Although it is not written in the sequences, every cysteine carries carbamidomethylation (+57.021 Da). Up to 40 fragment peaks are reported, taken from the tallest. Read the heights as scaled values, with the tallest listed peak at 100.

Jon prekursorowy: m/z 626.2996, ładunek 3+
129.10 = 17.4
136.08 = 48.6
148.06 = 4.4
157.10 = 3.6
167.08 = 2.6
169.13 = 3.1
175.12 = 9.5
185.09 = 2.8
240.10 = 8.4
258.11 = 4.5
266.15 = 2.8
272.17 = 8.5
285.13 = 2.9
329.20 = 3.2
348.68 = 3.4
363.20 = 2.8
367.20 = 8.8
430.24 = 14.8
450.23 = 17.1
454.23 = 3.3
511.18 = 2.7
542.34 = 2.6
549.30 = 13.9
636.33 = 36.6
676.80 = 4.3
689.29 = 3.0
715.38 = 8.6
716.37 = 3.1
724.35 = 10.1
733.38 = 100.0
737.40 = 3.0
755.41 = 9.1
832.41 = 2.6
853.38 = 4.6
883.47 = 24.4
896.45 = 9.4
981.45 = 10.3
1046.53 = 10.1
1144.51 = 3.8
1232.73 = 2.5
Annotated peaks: y1 +R (175.12), y3 +ST (363.20), y4 +S (450.23), y5 +V (549.30), y6 +S (636.33), y7 +P (733.38), y7^2 (367.20), y8 +Y (896.45), b6 (724.35), b7 +E (853.38), b8 +Q (981.45), b9 +Y (1144.51), y5-H2O^2 (266.15), y7-H2O (715.38), b3-H2O (329.20), b4-H3PO4 (430.24), b7-H3PO4 (755.41), b8-H3PO4 (883.47), b9-H3PO4 (1046.53), internal-PS-CO (157.10), internal-PS-H2O (167.08), internal-PS (185.09), internal-EQ-H2O (240.10), internal-EQ (258.11), internal-PVEQ (454.23), immonium Y (136.08), y7-H2O iso1 (716.37)
Sequence: KAFT(ph)PVEQYPSVSSTR - firm
Mods: phosphorylation on T4
Chemical formula: C80H126N21O29P
Calculated mass: 1875.8768 Da
Backbone bonds with an ion: 9 of 15
Protein's organism: Xenopus tropicalis

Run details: Taxonomy: Xenopus tropicalis. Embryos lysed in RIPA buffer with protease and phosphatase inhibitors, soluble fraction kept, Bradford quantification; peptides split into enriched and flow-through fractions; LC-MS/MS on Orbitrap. Sample conditions: material: whole embryo lysate, soluble fraction; genotype: mink1 crispant; treatment: Cas9 with mink1 sgRNA injection; time: stage 11.5. Instrument for these spectra: LTQ Orbitrap Elite.